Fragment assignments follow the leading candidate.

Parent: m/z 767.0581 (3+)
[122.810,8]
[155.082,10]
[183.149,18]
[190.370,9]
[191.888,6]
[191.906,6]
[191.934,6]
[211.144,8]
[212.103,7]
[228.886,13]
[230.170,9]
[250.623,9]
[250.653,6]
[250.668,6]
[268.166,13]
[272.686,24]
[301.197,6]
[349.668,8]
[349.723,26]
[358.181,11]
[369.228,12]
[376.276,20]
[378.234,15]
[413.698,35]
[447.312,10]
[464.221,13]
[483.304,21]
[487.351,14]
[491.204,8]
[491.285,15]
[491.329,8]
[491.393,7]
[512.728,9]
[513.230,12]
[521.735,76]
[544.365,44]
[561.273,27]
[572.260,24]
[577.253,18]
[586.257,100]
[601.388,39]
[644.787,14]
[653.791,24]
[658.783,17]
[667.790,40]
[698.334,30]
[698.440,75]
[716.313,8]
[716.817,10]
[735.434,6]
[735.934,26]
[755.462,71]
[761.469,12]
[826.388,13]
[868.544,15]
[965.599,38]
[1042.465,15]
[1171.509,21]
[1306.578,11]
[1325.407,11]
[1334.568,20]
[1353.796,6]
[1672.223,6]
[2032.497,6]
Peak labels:
m/z 376.276: y(1)
m/z 447.312: y(2)
m/z 544.365: y(3)
m/z 272.686: y(3)++
m/z 601.388: y(4)
m/z 301.197: y(4)++
m/z 698.440: y(5)
m/z 349.723: y(5)++
m/z 755.462: y(6)
m/z 378.234: y(6)++
m/z 868.544: y(7)
m/z 965.599: y(8)
m/z 483.304: y(8)++
m/z 561.273: b(3)
m/z 698.334: b(4)
m/z 349.668: b(4)++
m/z 826.388: b(5)
m/z 413.698: b(5)++
m/z 464.221: b(6)++
m/z 1042.465: b(7)
m/z 521.735: b(7)++
m/z 1171.509: b(8)
m/z 586.257: b(8)++
m/z 1334.568: b(9)
m/z 667.790: b(9)++
m/z 716.313: b(10)++
m/z 512.728: b(7)-H2O++
m/z 577.253: b(8)-H2O++
m/z 658.783: b(9)-H2O++
m/z 1306.578: a(9)
m/z 155.082: int(GP)
m/z 183.149: int(PL-CO)
m/z 211.144: int(PL)
m/z 212.103: int(GPG)
m/z 268.166: int(PLG)
m/z 230.170: tag ion
m/z 716.817: b(10)++ iso1
Sequence: [+229.1629]-DTDHQTDEYPLGPGPAK[+229.1629]
Conf.: 99%
PTMs: a TMT 6/10/11-plex tag on the N-terminus and a TMT 6/10/11-plex tag on K17
Calculated monoisotopic mass: 2298.1534 Da
Precursor error: -0.4 ppm
Backbone bonds with an ion: 14 of 16
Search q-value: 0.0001
Order not fixed by the main ion series: D1-D3

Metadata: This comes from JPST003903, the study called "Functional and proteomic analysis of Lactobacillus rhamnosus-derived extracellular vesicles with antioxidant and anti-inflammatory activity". In terms of species, the sample is from Lacticaseibacillus rhamnosus. Recorded for this sample: strain: BS-Pro-8 (KCTC 15876BP); material: bacterial vesicles (extracellular vesicles and cell-derived vesicles, pooled); method: TMT 6-plex, nano-LC C18, Orbitrap Exploris 480; tmt channels: extracellular vesicles and cell-derived vesicles. Digestion protease: trypsin. Dissociation method: HCD.